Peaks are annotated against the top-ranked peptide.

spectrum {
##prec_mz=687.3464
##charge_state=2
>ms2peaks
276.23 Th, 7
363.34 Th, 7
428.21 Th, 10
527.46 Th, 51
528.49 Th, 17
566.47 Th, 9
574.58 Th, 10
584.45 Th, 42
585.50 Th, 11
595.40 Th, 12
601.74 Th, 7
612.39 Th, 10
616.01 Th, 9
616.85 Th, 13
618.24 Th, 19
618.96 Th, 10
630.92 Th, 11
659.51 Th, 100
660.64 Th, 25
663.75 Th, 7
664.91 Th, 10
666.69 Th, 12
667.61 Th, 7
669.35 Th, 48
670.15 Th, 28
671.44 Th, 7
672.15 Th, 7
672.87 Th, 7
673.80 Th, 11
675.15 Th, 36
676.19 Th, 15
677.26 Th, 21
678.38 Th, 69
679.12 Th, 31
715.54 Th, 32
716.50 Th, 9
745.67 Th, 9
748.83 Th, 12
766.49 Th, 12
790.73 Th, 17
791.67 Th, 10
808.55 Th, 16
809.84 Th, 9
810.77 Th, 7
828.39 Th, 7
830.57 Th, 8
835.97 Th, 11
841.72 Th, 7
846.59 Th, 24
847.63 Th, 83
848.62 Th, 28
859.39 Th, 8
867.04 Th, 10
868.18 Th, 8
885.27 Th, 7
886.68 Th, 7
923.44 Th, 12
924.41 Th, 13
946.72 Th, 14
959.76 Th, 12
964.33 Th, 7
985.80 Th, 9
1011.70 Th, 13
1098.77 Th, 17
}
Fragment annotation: 276.23 is y2 +TR | 363.34 is y3 +S | 659.51 is y6 +PQA | 847.63 is y8 +GM | 946.72 is y9 +V | 574.58 is y11 2+ +SN | 527.46 is b5 | 584.45 is b6 +G | 715.54 is b7 +M | 1011.70 is b10 +PQA | 1098.77 is b11 +S | 830.57 is y8-NH3 | 566.47 is b6-H2O | 678.38 is precursor-H2O 2+ | 528.49 is b5 13C | 585.50 is b6 13C | 660.64 is y6 13C | 716.50 is b7 13C | 848.62 is y8 13C
Sequences that fit: {"(+42.01)-ALSNVGMPQASTR": "99%"}
Modified residues: acetylation on the N-terminus; Calculated mass: 1372.6769 Da; Backbone bonds with an ion: 7 of 12; Neutral mass: 1372.678 Da

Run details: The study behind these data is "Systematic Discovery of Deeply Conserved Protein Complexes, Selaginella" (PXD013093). The sample was taken from Selaginella moellendorffii. Conditions of this sample: run type: fraction series; material: green tissue; extract: native protein extract, size exclusion chromatography; fraction: SEC fraction 20. The digesting enzyme was trypsin. The experiment used Orbitrap Fusion Lumos as its mass spectrometer. Fragment tolerance: 0.5 m/z.